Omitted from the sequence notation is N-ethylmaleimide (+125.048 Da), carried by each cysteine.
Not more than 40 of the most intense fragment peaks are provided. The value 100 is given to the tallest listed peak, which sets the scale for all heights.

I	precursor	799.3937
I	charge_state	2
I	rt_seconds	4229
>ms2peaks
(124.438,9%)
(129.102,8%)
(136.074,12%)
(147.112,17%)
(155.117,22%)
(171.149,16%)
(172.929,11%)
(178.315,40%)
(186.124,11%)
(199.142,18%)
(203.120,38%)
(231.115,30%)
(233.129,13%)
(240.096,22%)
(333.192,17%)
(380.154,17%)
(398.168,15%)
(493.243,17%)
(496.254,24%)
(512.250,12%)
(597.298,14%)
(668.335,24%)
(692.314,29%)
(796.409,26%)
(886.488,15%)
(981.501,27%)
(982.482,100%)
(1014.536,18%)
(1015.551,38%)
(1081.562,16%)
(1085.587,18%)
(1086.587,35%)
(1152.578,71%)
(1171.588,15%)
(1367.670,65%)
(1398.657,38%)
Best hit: VMSQGIWQATYWK (high, 99%)
Mods: none | Chemical formula: C75H108N18O19S | Theoretical neutral mass: 1596.7759 Da | Error: -1.9 ppm | Bonds covered: 9 of 12 | Cleavage: one end was not made by the enzyme
Ions assigned:
y1-H2O+	129.102
immonium Y	136.074
y1+	147.112
a2+	203.120
b2+	231.115
y2+	333.192
y3+	496.254
y4+	597.298
y5+	668.335
y6+	796.409
y7+	982.482
y9+	1152.578
y11+	1367.670

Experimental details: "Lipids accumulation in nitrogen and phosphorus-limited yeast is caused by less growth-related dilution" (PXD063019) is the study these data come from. The study's record names Yarrowia lipolytica and Rhodotorula toruloides. Conditions of this sample: strain: IFO0880; material: cells; method: label-free data-dependent acquisition, Orbitrap Fusion Lumos. Enzymatic digestion was performed using trypsin. Fragment ions were generated by HCD.